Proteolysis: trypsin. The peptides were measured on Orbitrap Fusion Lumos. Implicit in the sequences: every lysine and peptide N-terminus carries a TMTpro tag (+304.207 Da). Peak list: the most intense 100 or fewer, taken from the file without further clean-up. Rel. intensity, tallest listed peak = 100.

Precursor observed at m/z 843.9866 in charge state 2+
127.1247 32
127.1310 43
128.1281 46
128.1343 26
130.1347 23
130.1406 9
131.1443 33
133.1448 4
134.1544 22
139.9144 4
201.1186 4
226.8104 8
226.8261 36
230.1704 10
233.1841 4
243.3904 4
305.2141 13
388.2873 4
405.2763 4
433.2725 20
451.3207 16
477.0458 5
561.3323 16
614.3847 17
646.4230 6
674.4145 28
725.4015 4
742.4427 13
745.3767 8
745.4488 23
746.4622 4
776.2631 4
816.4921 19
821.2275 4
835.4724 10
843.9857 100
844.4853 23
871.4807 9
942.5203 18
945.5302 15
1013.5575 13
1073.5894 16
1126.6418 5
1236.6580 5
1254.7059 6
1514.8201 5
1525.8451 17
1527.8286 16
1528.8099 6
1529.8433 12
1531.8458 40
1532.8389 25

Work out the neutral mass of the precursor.
(m/z − 1.00728) × 2 = 1685.959 Da.

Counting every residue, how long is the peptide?
Peptide length = 9 residues.

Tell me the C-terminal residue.
Lysine, i.e. K.

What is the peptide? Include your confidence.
{"QQLAAEQYK": "confident, 99%"}

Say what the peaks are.
127.1247 reporter, 127.1310 reporter, 128.1281 reporter, 128.1343 reporter, 130.1347 reporter, 130.1406 reporter, 131.1443 reporter, 133.1448 reporter, 134.1544 reporter, 305.2141 cleaved tag, 405.2763 a1, 433.2725 b1, 451.3207 y1, 561.3323 b2, 614.3847 y2, 646.4230 a3, 674.4145 b3, 742.4427 y3, 745.4488 b4, 816.4921 b5, 835.4724 parent-NH3^2, 843.9857 parent^2, 844.4853 parent^2 isotope, 871.4807 y4, 942.5203 y5, 945.5302 b6, 1013.5575 y6, 1073.5894 b7, 1126.6418 y7, 1236.6580 b8, 1254.7059 y8

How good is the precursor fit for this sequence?
Theory gives m/z 843.9872; the error is then -0.7 ppm.

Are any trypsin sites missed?
Missed sites: 0.

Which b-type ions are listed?
b1, b2, b3, b4, b5, b6, b7 and b8.